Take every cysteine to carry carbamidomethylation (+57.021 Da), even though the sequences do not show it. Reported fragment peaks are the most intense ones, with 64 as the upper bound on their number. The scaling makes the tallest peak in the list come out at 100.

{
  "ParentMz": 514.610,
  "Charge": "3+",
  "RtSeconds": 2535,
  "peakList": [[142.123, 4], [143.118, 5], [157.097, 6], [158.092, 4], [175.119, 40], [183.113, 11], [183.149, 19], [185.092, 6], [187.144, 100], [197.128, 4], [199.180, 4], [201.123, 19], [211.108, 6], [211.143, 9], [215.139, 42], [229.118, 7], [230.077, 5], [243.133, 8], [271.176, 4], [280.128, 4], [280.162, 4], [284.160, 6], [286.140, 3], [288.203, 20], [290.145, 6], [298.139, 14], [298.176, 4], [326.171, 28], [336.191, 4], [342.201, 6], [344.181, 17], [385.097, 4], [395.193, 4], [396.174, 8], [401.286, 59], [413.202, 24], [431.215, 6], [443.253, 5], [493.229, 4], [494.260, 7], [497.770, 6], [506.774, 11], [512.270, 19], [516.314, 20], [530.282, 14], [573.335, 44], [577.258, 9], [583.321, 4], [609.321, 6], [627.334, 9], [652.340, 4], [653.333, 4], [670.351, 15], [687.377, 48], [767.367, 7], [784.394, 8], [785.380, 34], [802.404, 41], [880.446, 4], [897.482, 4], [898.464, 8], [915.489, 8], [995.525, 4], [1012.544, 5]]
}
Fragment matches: y1 175.119; y2 288.203; y3 401.286; y4 516.314; y5 573.335; y6 687.377; y7 802.404; y8 915.489; y9 1012.544; y9 2+ 506.774; b2 215.139; b3 344.181; b4 443.253; b5 530.282; b6 627.334; y1-NH3 158.092; y2-NH3 271.176; y6-NH3 670.351; y7-H2O 784.394; y7-NH3 785.380; y8-H2O 897.482; y8-NH3 898.464; y9-H2O 2+ 497.770; b2-H2O 197.128; b3-H2O 326.171; b5-H2O 512.270; b6-H2O 609.321; a2 187.144; internal SP-CO 157.097; internal PL-CO 183.149; internal SP 185.092; internal Q(deam)V-CO 201.123; internal PL 211.143; internal Q(deam)V 229.118; internal DN 230.077; internal LQ(deam) 243.133; internal VSP 284.160; internal GDL 286.140; internal SPL 298.176; internal LQ(deam)V 342.201; internal Q(deam)VSP 413.202
Candidate sequences: {"TLQ(deam)VSPLDNGDLIR": "99%"}
Mods: deamidation on Q3
Chemical formula: C66H112N18O24
Theoretical neutral mass: 1540.8097 Da
Intensity explained: 85%
Species: Homo sapiens
Neutral mass: 1540.808 Da
Residues the ladder does not order: T1-L2

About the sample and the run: This sample is of Homo sapiens origin. The proteins had been digested by trypsin. Fragmentation by HCD.